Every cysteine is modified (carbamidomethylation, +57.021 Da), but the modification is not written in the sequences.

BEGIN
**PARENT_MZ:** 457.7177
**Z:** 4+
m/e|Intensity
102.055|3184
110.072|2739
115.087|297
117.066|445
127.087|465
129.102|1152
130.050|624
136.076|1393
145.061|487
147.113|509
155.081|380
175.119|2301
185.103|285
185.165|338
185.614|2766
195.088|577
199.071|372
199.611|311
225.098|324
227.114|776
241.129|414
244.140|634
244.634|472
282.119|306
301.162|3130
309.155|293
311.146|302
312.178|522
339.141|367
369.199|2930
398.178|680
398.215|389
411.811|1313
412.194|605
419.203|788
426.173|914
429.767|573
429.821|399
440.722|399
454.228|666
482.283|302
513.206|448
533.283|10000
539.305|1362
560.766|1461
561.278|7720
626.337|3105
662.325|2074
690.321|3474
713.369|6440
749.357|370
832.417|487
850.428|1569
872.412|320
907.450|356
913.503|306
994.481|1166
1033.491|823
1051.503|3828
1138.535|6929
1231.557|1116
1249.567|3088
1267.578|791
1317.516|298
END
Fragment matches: 175.119 = y1; 312.178 = y2; 369.199 = y3; 185.103 = y3²⁺; 482.283 = y4; 539.305 = y5; 626.337 = y6; 713.369 = y7; 850.428 = y8; 907.450 = y9; 454.228 = y9²⁺; 994.481 = y10; 1051.503 = y11; 1138.535 = y12; 1267.578 = y13; 244.140 = b2; 301.162 = b3; 398.215 = b4; 199.611 = b4²⁺; 561.278 = b5; 690.321 = b6; 832.417 = y8-H2O; 1033.491 = y11-H2O; 560.766 = y12-H2O²⁺; 1249.567 = y13-H2O; 227.114 = b2-NH3; 533.283 = a5; 662.325 = a6; 117.066 = internal SG-CO; 127.087 = internal GP-CO; 145.061 = internal SG; 155.081 = internal GP; 195.088 = internal GH; 225.098 = internal HS; 282.119 = internal SGH; 339.141 = internal GSGH; 102.055 = imm. E; 110.072 = imm. H; 136.076 = imm. Y
Rank 1: SRGPYESGSGHSSGLGHR
How sure: secure
Modified residues: none
Chemical formula: C74H114N28O27
Theoretical neutral mass: 1826.8408 Da
Mass error: +0.5 ppm
Share of listed intensity explained: 83%
Bond coverage: 16 of 17
Protein: Hornerin (HRNR, Q86YZ3)
Peptide ends: one end was not made by the enzyme

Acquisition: The sample comes from Nicotiana benthamiana. Recorded for this sample: material: leaf; extract: streptavidin-enriched biotinylated proteins; treatment: biotin labelling; method: Q Exactive HF, top7; pooled peak list. Enzymatic digestion was performed using trypsin. The software merged each recognised isotope cluster into one peak at charge 1.